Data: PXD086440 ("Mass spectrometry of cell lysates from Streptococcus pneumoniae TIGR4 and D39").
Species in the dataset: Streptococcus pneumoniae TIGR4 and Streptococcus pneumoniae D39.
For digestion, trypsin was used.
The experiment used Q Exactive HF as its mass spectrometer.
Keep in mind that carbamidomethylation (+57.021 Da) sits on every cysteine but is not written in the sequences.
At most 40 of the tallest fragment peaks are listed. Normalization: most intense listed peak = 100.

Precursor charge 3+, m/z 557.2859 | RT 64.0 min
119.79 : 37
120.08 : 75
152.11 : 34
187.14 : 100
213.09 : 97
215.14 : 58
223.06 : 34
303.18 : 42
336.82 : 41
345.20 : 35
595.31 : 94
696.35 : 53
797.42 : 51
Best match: LTLGEPDFTTPDHVK (prob. 60%); else something unlisted (prob. 40%)
Measured neutral mass: 1668.836 Da
Interpreted peaks: 595.31 -> y5, 797.42 -> y7, 215.14 -> b2, 187.14 -> a2, 213.09 -> PD internal, 120.08 -> immonium F